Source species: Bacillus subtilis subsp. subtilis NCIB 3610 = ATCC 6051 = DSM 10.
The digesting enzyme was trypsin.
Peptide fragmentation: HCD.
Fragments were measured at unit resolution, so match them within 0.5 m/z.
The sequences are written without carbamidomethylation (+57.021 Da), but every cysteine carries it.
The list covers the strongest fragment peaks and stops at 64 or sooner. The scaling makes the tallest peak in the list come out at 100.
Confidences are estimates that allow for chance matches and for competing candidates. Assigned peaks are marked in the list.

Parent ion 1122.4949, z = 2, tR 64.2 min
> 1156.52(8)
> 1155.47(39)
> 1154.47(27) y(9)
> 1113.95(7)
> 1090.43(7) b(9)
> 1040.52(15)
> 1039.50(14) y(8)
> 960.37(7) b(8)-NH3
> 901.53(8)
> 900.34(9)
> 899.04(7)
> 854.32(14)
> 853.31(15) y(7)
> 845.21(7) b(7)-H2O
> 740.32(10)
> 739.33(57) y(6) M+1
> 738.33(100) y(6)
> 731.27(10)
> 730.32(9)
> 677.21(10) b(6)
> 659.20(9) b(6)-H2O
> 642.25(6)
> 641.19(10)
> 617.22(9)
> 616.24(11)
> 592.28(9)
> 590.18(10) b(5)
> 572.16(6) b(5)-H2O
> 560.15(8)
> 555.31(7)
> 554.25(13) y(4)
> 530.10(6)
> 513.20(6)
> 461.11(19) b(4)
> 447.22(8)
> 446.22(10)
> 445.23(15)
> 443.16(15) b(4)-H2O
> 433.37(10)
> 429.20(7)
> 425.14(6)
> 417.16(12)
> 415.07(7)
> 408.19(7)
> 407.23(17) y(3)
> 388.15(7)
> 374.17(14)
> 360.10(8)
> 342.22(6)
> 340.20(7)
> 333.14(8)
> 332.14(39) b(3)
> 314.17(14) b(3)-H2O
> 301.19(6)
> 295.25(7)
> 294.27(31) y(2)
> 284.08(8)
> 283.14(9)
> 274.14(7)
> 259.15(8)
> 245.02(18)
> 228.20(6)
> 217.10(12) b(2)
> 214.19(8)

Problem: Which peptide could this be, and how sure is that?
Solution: TDDEESWNIDWDPSFIFK, 99%

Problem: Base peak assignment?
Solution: The ion y(6) gives the peak at m/z 738.33; it corresponds to the last 6 residues (PSFIFK), charge 1+.